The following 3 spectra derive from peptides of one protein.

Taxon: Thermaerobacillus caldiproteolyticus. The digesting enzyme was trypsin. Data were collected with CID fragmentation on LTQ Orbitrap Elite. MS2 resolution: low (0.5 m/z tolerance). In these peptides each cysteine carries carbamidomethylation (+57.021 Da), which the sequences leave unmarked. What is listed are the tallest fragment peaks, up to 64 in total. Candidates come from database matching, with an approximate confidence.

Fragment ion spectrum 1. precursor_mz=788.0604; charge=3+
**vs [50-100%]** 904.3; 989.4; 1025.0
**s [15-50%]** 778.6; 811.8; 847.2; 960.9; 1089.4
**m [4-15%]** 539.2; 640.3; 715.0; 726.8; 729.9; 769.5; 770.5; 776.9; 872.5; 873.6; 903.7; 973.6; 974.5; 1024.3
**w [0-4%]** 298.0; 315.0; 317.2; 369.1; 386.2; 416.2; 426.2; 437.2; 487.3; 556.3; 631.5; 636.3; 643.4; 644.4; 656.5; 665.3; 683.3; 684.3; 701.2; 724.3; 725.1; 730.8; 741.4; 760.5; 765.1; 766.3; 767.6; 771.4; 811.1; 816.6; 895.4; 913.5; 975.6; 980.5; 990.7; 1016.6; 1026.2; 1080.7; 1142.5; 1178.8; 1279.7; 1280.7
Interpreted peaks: 315.0 (b3), 386.2 (b4), 426.2 (b5-17), 539.2 (b6-17), 556.3 (b6), 665.3 (y11^2+), 724.3 (b8-17), 725.1 (b8-17 isotope), 729.9 (y12^2+), 741.4 (b8), 760.5 (y6), 811.8 (y13^2+), 847.2 (y14^2+), 904.3 (b9 or y15^2+), 960.9 (y16^2+), 974.5 (y8), 975.6 (y8 isotope), 989.4 (y17^2+), 1025.0 (y18^2+), 1089.4 (y19^2+)
Top hit: ANEAGLNAYEQQVVDLTNKER, probability 99%

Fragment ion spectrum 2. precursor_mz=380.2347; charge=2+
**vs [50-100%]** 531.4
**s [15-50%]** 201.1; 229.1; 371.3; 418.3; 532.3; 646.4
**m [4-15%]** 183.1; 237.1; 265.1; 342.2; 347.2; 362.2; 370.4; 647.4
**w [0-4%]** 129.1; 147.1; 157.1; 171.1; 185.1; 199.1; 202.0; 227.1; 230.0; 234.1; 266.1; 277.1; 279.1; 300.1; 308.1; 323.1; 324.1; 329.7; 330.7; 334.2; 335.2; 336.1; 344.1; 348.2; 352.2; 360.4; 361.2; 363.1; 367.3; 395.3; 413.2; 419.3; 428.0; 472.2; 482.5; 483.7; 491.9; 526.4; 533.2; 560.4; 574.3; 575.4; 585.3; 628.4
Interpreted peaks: 201.1 (a2), 229.1 (b2), 234.1 (y2), 342.2 (b3), 347.2 (y3), 371.3 (precursor-18^2+), 395.3 (b4-18), 413.2 (b4), 418.3 (y4), 419.3 (y4 isotope), 526.4 (b5), 531.4 (y5), 532.3 (y5 isotope), 628.4 (y6-18), 646.4 (y6), 647.4 (y6 isotope)
Top hit: IDLALSK, probability 99%

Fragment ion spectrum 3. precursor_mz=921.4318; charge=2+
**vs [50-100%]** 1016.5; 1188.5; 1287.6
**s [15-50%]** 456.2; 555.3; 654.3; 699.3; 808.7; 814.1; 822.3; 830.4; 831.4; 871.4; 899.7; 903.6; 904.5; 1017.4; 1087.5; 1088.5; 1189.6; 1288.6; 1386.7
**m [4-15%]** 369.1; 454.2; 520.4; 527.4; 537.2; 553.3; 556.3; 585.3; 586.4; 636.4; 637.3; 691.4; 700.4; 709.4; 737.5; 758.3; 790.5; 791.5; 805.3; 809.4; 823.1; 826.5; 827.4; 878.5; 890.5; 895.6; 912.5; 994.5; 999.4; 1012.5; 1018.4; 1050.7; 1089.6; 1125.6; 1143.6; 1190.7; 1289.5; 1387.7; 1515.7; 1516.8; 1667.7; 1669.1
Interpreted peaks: 369.1 (y3), 456.2 (b4), 537.2 (b5-18), 555.3 (b5), 556.3 (b5 isotope), 585.3 (y5), 586.4 (y5 isotope), 636.4 (b6-18), 654.3 (b6), 699.3 (y6), 700.4 (y6 isotope), 737.5 (b7-18), 758.3 (y13^2+), 809.4 (b8-17), 822.3 (y14^2+), 826.5 (b8), 830.4 (y7), 831.4 (y7 isotope), 912.5 (precursor-18^2+), 994.5 (b9-18), 999.4 (y8-17), 1012.5 (b9), 1016.5 (y8), 1017.4 (y8 isotope), 1087.5 (y9), 1088.5 (y9 isotope), 1125.6 (b10-18), 1143.6 (b10), 1188.5 (y10), 1189.6 (y10 isotope), 1287.6 (y11), 1288.6 (y11 isotope), 1386.7 (y12), 1387.7 (y12 isotope), 1515.7 (y13), 1516.8 (y13 isotope), 1667.7 (b15)
Top hit: TPQEVVTAWMNSEGHR, probability 99%

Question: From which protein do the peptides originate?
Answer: Putative YkwD family protein (HNR31_002365, A0A7W0BZG6).

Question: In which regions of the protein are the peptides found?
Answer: ANEAGLNAYEQQVVDLTNKER (112-132), IDLALSK (142-148), TPQEVVTAWMNSEGHR (197-212).

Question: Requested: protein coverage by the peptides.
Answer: 18% (44 of 241 residues).